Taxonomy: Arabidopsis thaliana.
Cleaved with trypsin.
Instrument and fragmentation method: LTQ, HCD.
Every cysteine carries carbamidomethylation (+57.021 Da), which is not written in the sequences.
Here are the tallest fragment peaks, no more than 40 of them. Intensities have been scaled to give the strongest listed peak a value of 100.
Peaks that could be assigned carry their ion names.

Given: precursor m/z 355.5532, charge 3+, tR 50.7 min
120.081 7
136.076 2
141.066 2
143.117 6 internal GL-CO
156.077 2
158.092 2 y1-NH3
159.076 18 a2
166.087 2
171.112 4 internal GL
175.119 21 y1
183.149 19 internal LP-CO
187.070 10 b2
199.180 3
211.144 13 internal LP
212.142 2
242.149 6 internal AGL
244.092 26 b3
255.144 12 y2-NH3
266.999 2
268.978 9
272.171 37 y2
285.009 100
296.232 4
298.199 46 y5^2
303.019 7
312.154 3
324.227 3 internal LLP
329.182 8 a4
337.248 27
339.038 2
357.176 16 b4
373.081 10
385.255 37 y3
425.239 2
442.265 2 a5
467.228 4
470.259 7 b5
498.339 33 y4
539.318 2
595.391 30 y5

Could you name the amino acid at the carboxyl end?
R, that is, arginine.

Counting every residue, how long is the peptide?
It contains 10 residues.

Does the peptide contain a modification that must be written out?
Nope.

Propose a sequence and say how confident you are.
DAGLLPLLPR
Certainty: 0.99

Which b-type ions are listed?
b2, b3, b4 and b5.